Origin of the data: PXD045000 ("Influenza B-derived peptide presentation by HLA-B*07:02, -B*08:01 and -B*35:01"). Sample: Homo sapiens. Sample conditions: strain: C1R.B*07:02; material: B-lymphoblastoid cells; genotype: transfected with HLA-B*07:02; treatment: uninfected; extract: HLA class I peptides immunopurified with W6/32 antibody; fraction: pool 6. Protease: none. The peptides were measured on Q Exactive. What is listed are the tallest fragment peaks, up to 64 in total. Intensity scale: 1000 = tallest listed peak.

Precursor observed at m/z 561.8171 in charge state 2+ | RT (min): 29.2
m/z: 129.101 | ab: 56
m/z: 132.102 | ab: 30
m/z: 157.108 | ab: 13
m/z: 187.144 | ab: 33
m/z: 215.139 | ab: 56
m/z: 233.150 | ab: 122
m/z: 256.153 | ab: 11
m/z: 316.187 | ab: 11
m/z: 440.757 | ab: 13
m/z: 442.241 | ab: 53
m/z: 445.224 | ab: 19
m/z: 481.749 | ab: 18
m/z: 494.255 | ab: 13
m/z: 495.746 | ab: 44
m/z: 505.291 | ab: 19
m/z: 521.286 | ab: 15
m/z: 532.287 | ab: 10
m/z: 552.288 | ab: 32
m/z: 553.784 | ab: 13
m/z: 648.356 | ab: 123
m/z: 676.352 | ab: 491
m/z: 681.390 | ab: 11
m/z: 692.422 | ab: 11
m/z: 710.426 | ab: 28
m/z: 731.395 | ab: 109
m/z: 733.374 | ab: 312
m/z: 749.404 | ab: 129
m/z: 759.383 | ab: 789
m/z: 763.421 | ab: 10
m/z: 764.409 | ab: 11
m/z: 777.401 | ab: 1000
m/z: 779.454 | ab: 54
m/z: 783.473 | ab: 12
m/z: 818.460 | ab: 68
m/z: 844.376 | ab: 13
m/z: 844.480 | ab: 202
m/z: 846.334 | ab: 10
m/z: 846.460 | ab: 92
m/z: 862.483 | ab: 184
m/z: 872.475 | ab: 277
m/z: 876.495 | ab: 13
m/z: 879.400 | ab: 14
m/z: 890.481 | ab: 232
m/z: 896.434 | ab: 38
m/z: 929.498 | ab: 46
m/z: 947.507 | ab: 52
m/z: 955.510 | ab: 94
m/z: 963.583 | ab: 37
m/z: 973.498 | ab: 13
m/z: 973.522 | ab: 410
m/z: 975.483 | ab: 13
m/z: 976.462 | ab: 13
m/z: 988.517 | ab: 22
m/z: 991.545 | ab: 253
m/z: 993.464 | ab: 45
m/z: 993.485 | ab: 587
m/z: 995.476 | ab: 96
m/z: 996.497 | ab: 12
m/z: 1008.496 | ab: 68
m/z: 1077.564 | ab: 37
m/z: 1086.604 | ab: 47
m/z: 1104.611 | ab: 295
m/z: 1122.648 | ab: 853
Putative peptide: RPSTPHTITL - confident
Theoretical neutral mass: 1121.6193 Da | Precursor mass error: +0.3 ppm | Cleavages seen: 5 of 9 | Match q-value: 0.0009 | Taxon: Homo sapiens | Neutral mass: 1121.620 Da | Order not shown by the fragments: R1-T4, P5-H6
Explained peaks:
132.102 → y1
233.150 → y2
681.390 → y6
442.241 → b4
676.352 → b6
777.401 → b7
890.481 → b8
215.139 → y2-H2O
521.286 → b5-H2O
759.383 → b7-H2O
872.475 → b8-H2O
973.522 → b9-H2O
648.356 → a6
749.404 → a7
316.187 → TIT internal